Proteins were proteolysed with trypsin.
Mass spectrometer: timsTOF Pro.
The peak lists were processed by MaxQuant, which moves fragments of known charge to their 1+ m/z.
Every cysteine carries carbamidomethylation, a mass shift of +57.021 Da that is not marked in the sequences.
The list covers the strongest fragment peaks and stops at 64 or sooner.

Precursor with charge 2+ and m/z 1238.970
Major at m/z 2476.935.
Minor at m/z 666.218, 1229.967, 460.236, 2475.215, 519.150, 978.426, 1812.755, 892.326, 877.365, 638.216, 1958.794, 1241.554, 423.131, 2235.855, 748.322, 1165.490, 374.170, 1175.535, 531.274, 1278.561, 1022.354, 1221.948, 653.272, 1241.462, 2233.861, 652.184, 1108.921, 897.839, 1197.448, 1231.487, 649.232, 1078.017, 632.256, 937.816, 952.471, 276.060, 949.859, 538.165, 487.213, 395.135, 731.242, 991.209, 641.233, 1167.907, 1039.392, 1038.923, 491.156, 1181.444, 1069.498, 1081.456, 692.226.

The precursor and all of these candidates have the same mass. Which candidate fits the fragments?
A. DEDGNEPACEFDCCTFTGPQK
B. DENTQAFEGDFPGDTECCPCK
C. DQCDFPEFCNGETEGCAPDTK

C, peptide DQCDFPEFCNGETEGCAPDTK.

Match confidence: 0.99
Ions assigned:
374.170 int. FPE
423.131 int. CDF
460.236 y4+
491.156 a4+
519.150 b4+
531.274 y5+
666.218 b5+
748.322 y7+
877.365 y8+
892.326 b7+
897.839 y16-NH3++
978.426 y9+
1022.354 b8-NH3+
1039.392 b8+
1108.921 y19-NH3++
1181.444 y20++
1229.967 p-H2O++
1958.794 y17+
2233.861 y19+
2476.935 p+